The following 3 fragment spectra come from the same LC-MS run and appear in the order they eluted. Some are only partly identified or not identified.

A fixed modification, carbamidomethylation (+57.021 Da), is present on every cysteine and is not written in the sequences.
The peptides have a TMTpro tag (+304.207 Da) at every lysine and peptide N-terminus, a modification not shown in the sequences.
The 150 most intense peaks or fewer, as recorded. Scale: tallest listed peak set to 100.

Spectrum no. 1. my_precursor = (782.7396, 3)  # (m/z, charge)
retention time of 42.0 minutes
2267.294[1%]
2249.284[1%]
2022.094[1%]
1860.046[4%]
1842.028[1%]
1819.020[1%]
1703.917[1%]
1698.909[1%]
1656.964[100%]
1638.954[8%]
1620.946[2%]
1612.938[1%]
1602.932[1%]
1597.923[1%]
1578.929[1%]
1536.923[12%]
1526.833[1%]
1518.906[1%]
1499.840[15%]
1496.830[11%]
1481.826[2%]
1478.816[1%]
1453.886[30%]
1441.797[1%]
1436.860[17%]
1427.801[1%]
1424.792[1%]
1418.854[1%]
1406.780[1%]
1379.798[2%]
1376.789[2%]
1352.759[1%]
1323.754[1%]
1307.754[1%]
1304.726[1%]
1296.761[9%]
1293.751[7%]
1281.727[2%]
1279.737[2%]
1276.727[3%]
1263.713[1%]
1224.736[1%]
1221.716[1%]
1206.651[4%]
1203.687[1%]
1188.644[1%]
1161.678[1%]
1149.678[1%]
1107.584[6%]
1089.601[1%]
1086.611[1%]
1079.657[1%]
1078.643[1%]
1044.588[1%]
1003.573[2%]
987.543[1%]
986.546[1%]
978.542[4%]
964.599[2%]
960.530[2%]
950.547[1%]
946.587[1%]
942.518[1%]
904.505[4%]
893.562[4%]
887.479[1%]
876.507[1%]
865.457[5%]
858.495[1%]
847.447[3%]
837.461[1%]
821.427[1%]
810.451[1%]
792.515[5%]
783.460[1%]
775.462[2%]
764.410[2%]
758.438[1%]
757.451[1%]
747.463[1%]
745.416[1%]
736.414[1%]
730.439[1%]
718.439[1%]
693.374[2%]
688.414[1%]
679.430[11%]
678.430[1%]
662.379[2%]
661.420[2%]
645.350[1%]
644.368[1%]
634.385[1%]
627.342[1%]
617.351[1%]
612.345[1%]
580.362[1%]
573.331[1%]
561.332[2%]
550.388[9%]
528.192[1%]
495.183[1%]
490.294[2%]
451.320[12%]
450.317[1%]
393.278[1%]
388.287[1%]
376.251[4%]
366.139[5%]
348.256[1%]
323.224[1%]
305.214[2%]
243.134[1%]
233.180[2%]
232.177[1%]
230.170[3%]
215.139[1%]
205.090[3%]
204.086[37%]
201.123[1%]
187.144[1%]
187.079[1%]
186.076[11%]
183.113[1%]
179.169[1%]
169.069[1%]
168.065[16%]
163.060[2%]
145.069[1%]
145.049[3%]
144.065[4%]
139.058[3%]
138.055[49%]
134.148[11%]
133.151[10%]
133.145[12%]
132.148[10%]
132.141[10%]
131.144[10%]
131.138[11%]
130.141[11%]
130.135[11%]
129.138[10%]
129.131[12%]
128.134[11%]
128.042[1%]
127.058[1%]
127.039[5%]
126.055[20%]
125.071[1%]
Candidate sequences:
- AN(+892.32)ATIEVK (confidence 90%)
Matched intensity: 71%
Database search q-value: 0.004
Interpreted peaks: 128.134 reporter ion, 129.131 reporter ion, 129.138 reporter ion, 130.135 reporter ion, 130.141 reporter ion, 131.138 reporter ion, 131.144 reporter ion, 132.141 reporter ion, 132.148 reporter ion, 133.145 reporter ion, 133.151 reporter ion, 134.148 reporter ion, 138.055 HexNAc fragment, 139.058 HexNAc fragment 13C, 144.065 HexNAc fragment, 145.069 HexNAc fragment 13C, 168.065 HexNAc-2H2O, 169.069 HexNAc-2H2O 13C, 186.076 HexNAc-H2O, 187.079 HexNAc-H2O 13C, 187.144 TI-CO internal, 204.086 HexNAc, 205.090 HexNAc 13C, 215.139 TI internal, 243.134 IE internal, 305.214 cleaved tag, 348.256 a1, 366.139 HexHexNAc, 376.251 b1, 451.320 y1, 490.294 b2, 550.388 y2, 561.332 b3, 634.385 a4, 644.368 b4-H2O, 645.350 b4-NH3, 661.420 y3-H2O, 662.379 b4, 679.430 y3, 747.463 a5, 775.462 b5, 792.515 y4, 876.507 a6, 887.479 b6-NH3, 893.562 y5, 904.505 b6, 964.599 y6, 1003.573 b7, 1453.886 Y0, 1656.964 Y1, 1860.046 Y2, 2022.094 Y3

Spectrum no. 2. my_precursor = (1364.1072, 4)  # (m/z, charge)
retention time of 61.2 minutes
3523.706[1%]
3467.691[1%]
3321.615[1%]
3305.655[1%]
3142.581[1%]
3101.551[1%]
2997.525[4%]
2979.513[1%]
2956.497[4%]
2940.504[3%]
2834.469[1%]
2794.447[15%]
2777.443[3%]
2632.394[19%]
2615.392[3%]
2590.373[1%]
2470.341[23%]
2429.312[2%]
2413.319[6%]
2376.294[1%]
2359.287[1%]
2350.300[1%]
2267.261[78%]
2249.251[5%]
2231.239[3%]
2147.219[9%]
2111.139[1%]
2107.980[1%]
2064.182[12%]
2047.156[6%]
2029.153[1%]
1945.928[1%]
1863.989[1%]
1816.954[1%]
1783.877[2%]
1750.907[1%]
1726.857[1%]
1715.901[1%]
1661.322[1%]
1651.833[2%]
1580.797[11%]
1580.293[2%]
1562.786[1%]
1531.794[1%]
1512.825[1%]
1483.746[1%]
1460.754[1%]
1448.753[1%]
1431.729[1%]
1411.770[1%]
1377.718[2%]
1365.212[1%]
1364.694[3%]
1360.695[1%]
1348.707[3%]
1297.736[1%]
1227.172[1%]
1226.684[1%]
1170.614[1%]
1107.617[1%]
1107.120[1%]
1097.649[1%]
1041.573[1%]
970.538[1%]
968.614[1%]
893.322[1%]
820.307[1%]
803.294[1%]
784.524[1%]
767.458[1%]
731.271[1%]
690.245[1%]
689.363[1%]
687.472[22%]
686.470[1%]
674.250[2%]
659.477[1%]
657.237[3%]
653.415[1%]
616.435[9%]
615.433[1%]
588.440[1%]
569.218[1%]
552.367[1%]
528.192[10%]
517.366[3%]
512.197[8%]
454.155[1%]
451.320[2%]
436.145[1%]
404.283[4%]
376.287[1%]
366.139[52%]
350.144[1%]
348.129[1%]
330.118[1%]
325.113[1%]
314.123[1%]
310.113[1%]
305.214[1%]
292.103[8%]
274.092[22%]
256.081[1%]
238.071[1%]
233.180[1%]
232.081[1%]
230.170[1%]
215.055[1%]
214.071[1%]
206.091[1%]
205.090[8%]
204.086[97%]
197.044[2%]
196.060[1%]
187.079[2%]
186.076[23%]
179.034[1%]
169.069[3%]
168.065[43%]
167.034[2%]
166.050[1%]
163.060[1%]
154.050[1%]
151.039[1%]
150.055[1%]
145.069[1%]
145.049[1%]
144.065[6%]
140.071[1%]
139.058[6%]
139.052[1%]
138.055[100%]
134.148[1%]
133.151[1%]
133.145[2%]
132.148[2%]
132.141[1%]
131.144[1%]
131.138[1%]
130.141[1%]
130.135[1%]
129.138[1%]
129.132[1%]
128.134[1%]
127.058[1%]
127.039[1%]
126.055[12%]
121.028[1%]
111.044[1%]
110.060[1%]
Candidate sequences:
- VLVAPPSEEANTTK with an N-glycan of about 3389 Da, composition not settled (confidence 90%)
Interpreted peaks: 128.134 reporter ion, 129.132 reporter ion, 129.138 reporter ion, 130.135 reporter ion, 130.141 reporter ion, 131.138 reporter ion, 131.144 reporter ion, 132.141 reporter ion, 132.148 reporter ion, 133.145 reporter ion, 133.151 reporter ion, 134.148 reporter ion, 138.055 HexNAc fragment, 139.058 HexNAc fragment 13C, 144.065 HexNAc fragment, 145.069 HexNAc fragment 13C, 168.065 HexNAc-2H2O, 169.069 HexNAc-2H2O 13C, 186.076 HexNAc-H2O, 187.079 HexNAc-H2O 13C, 204.086 HexNAc, 205.090 HexNAc 13C, 206.091 HexNAc 13C2, 274.092 NeuAc-H2O, 292.103 NeuAc, 305.214 cleaved tag, 366.139 HexHexNAc, 404.283 b1, 451.320 y1, 512.197 HexHexNAcFuc, 517.366 b2, 528.192 Hex2HexNAc, 552.367 y2, 616.435 b3, 653.415 y3, 657.237 HexHexNAcNeuAc, 659.477 a4, 687.472 b4, 1226.684 b9, 1377.718 y10, 2064.182 Y0, 2267.261 Y1, 2413.319 Y1+Fuc, 2470.341 Y2, 2632.394 Y3, 2794.447 Y4, 2956.497 Y5

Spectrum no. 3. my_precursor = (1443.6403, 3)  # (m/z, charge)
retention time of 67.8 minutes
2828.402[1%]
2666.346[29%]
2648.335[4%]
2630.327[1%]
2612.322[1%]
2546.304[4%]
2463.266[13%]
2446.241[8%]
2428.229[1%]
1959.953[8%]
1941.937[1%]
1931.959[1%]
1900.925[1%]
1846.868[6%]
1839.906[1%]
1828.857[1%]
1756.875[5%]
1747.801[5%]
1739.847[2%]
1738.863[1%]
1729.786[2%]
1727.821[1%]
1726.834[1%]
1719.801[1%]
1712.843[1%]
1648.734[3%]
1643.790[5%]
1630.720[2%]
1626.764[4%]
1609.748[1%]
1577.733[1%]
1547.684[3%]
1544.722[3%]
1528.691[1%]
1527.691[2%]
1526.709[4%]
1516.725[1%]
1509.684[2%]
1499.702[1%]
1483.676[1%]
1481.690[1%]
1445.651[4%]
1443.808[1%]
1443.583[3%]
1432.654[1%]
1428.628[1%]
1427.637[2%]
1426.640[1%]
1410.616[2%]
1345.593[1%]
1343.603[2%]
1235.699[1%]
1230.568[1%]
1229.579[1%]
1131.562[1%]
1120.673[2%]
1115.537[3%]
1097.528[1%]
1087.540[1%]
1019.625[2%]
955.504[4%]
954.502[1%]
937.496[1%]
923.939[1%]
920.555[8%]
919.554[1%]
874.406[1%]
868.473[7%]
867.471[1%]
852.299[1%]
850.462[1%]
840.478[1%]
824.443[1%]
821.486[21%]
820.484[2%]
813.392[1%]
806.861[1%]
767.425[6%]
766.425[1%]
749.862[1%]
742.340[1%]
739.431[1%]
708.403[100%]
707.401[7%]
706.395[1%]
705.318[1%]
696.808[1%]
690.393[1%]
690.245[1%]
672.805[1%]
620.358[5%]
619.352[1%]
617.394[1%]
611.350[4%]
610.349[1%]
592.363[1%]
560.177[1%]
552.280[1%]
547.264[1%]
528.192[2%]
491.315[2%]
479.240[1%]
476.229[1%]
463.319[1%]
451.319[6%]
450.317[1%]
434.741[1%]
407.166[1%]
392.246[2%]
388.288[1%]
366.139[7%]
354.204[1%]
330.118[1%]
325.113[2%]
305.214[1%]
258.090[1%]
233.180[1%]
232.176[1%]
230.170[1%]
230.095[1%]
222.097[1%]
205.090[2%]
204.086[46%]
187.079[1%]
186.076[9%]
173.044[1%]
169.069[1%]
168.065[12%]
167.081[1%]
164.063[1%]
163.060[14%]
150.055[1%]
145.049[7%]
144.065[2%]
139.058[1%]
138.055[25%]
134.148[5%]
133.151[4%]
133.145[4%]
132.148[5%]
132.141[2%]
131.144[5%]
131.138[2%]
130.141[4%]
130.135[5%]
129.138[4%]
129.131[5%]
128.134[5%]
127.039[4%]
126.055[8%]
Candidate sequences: none found

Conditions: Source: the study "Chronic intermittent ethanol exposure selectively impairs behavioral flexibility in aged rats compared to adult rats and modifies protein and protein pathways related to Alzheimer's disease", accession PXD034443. Sample organism: Rattus norvegicus. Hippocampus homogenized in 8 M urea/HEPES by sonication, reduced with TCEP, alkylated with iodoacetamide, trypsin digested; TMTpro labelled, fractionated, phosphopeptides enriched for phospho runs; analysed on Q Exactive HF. Conditions of this sample: material: hippocampus; time: aged (70 weeks old at start); tmt mix: ethanol gavage and water gavage rats; fraction: 23. Cleavage enzyme: trypsin. The experiment used Q Exactive HF as its mass spectrometer.